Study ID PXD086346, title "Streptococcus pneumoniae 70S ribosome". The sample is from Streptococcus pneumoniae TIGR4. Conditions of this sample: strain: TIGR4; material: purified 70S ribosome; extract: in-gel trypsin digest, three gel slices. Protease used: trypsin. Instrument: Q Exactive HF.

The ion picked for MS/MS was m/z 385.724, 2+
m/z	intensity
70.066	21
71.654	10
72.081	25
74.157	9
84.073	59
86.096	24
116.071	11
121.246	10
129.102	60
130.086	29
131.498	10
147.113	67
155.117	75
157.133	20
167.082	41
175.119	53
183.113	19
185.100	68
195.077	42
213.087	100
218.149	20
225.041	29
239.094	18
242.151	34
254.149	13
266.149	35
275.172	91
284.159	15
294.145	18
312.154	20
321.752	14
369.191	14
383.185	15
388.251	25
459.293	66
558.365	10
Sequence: [Delta:H(2)C(2)]-EGVAIGAK (prob. 85%)
Modifications: an acetaldehyde adduct on the N-terminus
Monoisotopic mass: 769.4334 Da
Backbone bonds with an ion: 6 of 7
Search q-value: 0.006
Protein: Large ribosomal subunit protein uL5 (rplE, Q97SV1)
Taxon: Streptococcus pneumoniae
Measured neutral mass: 769.433 Da
Ion assignments: immonium V (72.081), immonium L/I (86.096), y1-H2O (129.102), y1-NH3 (130.086), y1 (147.113), b2-H2O (195.077), b2 (213.087), y2 (218.149), int. AIG (242.151), y3 (275.172), a3 (284.159), b3-H2O (294.145), b3 (312.154), b4 (383.185), y4 (388.251), y5 (459.293), y6 (558.365)